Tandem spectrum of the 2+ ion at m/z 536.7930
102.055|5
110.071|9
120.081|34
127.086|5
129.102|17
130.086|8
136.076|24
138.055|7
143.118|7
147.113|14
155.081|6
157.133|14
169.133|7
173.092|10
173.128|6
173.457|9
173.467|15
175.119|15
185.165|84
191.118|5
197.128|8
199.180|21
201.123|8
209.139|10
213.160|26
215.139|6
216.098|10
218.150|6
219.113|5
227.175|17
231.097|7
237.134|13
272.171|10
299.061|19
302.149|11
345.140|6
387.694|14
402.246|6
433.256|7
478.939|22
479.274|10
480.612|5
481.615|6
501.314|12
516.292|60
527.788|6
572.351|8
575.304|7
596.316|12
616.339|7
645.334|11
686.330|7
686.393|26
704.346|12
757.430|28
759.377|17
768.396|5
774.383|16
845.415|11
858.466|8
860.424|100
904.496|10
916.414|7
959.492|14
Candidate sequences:
- IVTNEPFPR (confidence 0.99)
PTMs: none; Calculated mass: 1071.5713 Da; Precursor mass error: +0.1 ppm; Intensity explained: 41%; Backbone bonds with an ion: 7 of 8; Order not fixed by the main ion series: P6-F7
Matched peaks: 175.12 -> y1, 272.17 -> y2, 516.29 -> y4, 645.33 -> y5, 759.38 -> y6, 860.42 -> y7, 959.49 -> y8, 213.16 -> b2, 185.17 -> a2, 527.79 -> precursor-H2O²⁺, 345.14 -> int. TNE, 102.06 -> imm(E), 120.08 -> imm(F)

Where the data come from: The sample was digested using trypsin. MS/MS on Orbitrap Fusion, fragmentation by HCD.